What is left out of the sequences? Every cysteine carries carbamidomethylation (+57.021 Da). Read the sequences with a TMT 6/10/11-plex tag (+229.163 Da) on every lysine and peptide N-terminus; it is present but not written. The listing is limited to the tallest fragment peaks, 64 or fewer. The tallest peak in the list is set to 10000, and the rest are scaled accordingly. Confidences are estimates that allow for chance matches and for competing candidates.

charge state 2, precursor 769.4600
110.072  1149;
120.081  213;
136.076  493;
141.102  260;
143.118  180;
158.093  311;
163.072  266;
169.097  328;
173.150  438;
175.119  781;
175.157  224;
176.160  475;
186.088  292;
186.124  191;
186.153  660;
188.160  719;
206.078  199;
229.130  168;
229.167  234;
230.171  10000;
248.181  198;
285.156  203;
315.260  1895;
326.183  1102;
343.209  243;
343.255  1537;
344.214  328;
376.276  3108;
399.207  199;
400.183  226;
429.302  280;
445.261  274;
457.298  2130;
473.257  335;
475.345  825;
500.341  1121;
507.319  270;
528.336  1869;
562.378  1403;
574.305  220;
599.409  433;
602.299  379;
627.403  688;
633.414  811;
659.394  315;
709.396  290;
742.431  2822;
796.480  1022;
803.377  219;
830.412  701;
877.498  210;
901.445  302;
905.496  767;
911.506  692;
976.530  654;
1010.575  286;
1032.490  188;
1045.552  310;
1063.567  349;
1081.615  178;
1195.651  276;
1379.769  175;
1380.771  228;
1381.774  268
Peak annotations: 136.08 is imm. Y | 158.09 is internal-NA-CO | 186.09 is internal-NA | 230.17 is cleaved tag | 285.16 is internal-NAV | 315.26 is a1 | 343.26 is b1 | 376.28 is y1 | 400.18 is internal-NAVD | 429.30 is a2 | 457.30 is b2 | 475.35 is y2 | 500.34 is a3 | 528.34 is b3 | 562.38 is y3 | 599.41 is a4 | 627.40 is b4 | 633.41 is y4 | 742.43 is b5 | 796.48 is y5 | 877.50 is a6 | 905.50 is b6 | 911.51 is y6 | 976.53 is b7 | 1010.58 is y7 | 1045.55 is b8-H2O | 1063.57 is b8 | 1081.62 is y8 | 1195.65 is y9
Best hit: INAVDYASVK - 0.99
Modifications: only the fixed ones
Theoretical neutral mass: 1536.8917 Da
Share of listed intensity explained: 73%
Bonds covered: 9 of 9
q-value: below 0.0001
From protein: Putative protein-lysine deacylase ABHD14B (Abhd14b, Q8VCR7)
Organism: Mus musculus
Neutral mass: 1536.905 Da
Order not shown by the fragments: none
Apparently also in the isolation window: NEELDAMMK [z=2] - 473.26 is b2 | 507.32 is y2 | 602.30 is b3 | 709.40 is y4 | 830.41 is b5 | 901.45 is b6 | 1032.49 is b7

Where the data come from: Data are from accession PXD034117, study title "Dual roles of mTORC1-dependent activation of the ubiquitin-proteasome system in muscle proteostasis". Biological source: Mus musculus. Recorded for this sample: material: skeletal muscle. Digested with trypsin. The instrument used was Q Exactive HF.